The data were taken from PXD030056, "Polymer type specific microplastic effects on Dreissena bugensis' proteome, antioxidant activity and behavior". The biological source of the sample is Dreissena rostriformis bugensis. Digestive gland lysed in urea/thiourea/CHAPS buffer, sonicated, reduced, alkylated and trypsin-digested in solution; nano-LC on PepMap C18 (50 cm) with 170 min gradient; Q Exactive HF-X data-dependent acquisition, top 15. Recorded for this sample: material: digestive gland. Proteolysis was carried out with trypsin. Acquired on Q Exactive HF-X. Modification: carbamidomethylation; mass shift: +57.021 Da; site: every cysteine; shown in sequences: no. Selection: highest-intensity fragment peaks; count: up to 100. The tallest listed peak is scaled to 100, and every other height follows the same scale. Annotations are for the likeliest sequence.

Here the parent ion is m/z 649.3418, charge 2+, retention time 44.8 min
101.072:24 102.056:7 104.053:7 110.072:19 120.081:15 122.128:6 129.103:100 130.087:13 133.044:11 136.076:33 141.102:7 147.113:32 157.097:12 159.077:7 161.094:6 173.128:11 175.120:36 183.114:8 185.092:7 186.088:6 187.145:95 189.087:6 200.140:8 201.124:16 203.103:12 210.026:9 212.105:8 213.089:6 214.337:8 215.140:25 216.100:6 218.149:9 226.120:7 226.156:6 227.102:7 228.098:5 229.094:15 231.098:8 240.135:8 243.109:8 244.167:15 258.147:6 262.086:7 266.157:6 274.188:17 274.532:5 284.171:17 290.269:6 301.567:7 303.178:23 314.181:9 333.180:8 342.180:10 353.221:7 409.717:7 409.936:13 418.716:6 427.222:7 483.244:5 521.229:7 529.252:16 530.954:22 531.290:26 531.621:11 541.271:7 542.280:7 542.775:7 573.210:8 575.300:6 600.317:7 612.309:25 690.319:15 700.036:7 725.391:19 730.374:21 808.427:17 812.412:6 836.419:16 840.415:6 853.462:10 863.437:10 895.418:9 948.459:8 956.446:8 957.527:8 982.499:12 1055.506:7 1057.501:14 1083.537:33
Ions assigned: {"147.113": "y1", "284.171": "y2", "541.271": "y4", "612.309": "y5", "725.391": "y6", "853.462": "y7", "427.222": "y7++", "982.499": "y8", "1083.537": "y9", "542.280": "y9++", "215.140": "b2", "129.103": "y1-H2O", "130.087": "y1-NH3", "836.419": "y7-NH3", "418.716": "y7-NH3++", "483.244": "y8-NH3++", "187.145": "a2", "101.072": "imm Q", "102.056": "imm E", "110.072": "imm H"}
Candidates:
1) TITEQLAQEHK: almost certain
Modifications: none | Formula: C55H92N16O20 | Error: +1.3 ppm | Cleavages seen: 8 of 10 | Source protein: Nucleoside diphosphate kinase-like domain-containing protein (DPMN_182175, A0A9D4I4C9) | Protein positions: 119-129